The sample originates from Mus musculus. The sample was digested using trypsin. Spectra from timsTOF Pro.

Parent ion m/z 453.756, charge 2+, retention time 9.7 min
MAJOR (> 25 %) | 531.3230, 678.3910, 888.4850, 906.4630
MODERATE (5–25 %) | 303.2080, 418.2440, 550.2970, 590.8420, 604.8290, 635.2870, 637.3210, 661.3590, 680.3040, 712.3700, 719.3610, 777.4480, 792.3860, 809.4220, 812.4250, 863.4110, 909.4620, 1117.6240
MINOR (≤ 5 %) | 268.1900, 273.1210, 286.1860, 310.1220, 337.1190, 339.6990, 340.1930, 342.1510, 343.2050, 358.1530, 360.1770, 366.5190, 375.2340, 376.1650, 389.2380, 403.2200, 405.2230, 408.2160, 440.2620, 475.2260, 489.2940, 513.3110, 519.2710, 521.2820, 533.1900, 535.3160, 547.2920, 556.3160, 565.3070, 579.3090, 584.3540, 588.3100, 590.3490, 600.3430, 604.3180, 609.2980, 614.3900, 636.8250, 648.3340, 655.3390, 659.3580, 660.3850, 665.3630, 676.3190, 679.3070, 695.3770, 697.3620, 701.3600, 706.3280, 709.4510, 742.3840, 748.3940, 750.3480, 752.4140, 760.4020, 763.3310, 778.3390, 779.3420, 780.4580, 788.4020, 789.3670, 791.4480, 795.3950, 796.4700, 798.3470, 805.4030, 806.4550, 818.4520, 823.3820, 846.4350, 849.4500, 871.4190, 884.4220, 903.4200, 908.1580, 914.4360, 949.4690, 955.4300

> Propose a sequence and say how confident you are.
EVFLDRK (high)

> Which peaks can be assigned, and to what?
y5 = 678.3910, y4 = 531.3230, y6 = 777.4480, y3 = 418.2440, y5-NH3 = 661.3590, y2 = 303.2080, b6 = 760.4020, y4-H2O = 513.3110, y6²⁺ = 389.2380, y5-H2O = 660.3850, y5²⁺ = 339.6990, b6-H2O = 742.3840, y2-NH3 = 286.1860

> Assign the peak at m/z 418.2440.
The peak at m/z 418.2440 belongs to y3, i.e. the last 3 residues (DRK), charge 1+.

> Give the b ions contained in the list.
b6.